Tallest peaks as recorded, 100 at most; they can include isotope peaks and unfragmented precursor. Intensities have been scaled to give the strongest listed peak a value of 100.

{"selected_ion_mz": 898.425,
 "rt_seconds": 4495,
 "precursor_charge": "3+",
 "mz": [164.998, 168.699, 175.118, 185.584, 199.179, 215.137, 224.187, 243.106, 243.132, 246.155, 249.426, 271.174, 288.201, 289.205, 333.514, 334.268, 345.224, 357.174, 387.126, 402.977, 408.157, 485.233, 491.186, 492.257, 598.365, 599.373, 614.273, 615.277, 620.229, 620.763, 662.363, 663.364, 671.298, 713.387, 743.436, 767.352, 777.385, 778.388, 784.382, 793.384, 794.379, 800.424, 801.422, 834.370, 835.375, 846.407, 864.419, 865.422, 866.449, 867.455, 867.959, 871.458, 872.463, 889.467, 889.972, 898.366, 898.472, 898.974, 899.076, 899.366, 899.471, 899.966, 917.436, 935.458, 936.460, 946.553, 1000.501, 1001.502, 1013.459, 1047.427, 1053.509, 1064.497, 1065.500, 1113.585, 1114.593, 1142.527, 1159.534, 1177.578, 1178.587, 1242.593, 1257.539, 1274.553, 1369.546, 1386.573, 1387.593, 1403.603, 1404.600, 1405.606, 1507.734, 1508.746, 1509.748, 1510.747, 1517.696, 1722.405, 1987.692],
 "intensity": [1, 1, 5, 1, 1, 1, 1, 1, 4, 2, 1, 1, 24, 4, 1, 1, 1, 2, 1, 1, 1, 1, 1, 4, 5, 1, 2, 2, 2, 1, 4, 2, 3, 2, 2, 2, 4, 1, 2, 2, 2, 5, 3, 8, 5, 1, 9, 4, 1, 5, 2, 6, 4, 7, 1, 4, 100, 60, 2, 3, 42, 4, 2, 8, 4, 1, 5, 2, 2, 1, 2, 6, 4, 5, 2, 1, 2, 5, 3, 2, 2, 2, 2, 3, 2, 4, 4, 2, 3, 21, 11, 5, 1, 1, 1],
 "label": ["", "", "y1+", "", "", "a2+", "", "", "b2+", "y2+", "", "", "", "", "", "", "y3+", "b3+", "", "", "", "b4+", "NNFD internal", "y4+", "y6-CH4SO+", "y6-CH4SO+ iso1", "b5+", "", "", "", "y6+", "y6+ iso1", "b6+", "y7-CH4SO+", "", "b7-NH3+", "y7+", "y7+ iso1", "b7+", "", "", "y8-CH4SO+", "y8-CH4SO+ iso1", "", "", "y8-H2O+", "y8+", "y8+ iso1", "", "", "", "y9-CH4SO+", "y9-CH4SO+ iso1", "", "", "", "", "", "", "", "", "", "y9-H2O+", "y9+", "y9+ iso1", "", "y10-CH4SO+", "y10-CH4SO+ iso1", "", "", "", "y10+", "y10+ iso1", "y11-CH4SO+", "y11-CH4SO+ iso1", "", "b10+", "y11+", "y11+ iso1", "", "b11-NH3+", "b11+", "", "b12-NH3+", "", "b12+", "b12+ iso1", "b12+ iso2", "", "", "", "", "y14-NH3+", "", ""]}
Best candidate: IENQEGLNNFDEILEASDGIM[Oxidation]VAR
Confidence: confident
Other possibilities: none close
Elemental formula: C113H181N31O43S
Theoretical neutral mass: 2692.2650 Da
Intensity explained: 30%
Precursor neutral mass: 2692.253 Da

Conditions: Proteins were cut into peptides with trypsin. The spectra come from Orbitrap Fusion Lumos, and fragmentation was by HCD.